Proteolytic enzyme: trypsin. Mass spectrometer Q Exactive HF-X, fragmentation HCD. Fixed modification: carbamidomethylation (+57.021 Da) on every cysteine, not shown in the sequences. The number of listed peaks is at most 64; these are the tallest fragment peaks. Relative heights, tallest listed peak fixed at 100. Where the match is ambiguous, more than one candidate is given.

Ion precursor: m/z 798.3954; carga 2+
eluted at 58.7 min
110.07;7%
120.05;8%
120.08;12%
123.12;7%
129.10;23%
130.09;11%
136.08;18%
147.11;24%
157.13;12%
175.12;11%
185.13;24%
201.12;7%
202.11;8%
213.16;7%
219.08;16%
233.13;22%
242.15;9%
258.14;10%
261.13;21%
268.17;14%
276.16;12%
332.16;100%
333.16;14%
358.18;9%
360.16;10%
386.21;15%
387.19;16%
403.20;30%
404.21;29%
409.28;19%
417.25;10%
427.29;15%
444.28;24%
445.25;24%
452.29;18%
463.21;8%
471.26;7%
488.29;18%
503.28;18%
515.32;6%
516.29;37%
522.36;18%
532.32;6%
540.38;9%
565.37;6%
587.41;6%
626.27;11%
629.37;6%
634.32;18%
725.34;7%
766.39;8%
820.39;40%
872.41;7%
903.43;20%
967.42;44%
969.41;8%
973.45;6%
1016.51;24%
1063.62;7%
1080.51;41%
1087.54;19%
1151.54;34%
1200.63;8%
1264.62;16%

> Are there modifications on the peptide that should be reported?
Yes, the peptide carries oxidation on M3 and oxidation on M7.

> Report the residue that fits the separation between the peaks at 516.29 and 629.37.
The peaks are 113.08 apart, matching leucine or isoleucine (L/I) with residue mass 113.08.

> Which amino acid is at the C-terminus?
Lysine (K).

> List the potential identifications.
LAM(ox)LAIM(ox)GEMVQEK
Assignment confidence: 99%

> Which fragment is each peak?
332.16 (b3), 967.42 (y8), 1080.51 (y9), 820.39 (y7), 516.29 (b5), 1151.54 (y10), 403.20 (int. AM(ox)LA), 404.21 (y3), 445.25 (b4), 147.11 (y1), 1016.51 (y9-CH4SO), 185.13 (b2), 129.10 (y1-H2O), 233.13 (int. M(ox)L-CO), 261.13 (int. M(ox)L), 903.43 (y8-CH4SO), 1087.54 (y10-CH4SO), 452.29 (b5-CH4SO), 503.28 (y4), 488.29 (a5), 634.32 (y5), 219.08 (int. AM(ox)), 387.19 (y3-NH3), 1264.62 (y11), 386.21 (y3-H2O), 268.17 (b3-CH4SO), 276.16 (y2), 157.13 (a2), 130.09 (y1-NH3), 360.16 (int. EMV), 417.25 (a4), 258.14 (y2-H2O), 1200.63 (y11-CH4SO), 766.39 (precursor-CH4SO++), 629.37 (b6), 565.37 (b6-CH4SO)

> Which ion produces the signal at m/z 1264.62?
m/z 1264.62, ion y11, the last 11 residues (LAIMGEMVQEK), charge 1+.

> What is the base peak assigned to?
What appears at m/z 332.16 is b3, namely the first 3 residues (LAM), charge 1+.